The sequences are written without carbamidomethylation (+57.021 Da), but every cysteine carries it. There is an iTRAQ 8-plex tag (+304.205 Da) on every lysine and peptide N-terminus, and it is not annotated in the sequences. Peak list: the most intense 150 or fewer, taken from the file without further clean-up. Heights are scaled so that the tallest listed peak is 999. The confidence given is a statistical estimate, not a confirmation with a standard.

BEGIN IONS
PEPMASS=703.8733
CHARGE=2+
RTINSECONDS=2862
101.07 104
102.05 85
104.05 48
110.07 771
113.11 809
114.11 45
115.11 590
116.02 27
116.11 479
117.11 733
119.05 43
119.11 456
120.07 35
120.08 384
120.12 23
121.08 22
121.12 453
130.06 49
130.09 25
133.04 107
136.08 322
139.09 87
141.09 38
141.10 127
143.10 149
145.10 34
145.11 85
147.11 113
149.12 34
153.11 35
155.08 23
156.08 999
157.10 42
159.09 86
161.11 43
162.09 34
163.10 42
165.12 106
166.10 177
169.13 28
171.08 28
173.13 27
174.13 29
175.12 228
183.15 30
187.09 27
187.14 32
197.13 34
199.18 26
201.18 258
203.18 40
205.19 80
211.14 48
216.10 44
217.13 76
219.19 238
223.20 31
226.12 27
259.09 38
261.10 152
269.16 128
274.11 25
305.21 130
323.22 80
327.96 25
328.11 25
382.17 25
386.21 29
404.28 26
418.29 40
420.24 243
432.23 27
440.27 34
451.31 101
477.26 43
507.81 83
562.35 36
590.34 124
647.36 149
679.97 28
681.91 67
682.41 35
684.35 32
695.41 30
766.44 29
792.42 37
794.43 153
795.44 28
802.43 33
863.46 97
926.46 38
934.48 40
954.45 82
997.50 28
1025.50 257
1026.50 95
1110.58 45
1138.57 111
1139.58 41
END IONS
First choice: DGLGFCALIH
Certainty: secure, 99%
PTMs: only the fixed ones
Molecular formula: C56[13C]7H99N16[15N]O17S
Intensity explained: 60%
Neutral mass: 1405.732 Da
Peptide ends: one end was not made by the enzyme
Ions assigned: 110.07 is immonium H, 113.11 is tag reporter, 114.11 is tag reporter, 115.11 is tag reporter, 116.11 is tag reporter, 117.11 is tag reporter, 119.11 is tag reporter, 120.12 is tag reporter, 121.12 is tag reporter, 133.04 is immonium C(cam), 156.08 is y1, 269.16 is y2, 305.21 is cleaved tag, 420.24 is b1, 477.26 is b2, 562.35 is a3, 590.34 is b3, 647.36 is b4, 766.44 is a5, 794.43 is b5, 795.44 is b5 M+1, 954.45 is b6, 997.50 is a7, 1025.50 is b7, 1026.50 is b7 M+1, 1110.58 is a8, 1138.57 is b8, 1139.58 is b8 M+1

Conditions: Digestion protease: trypsin. MS used: Q Exactive.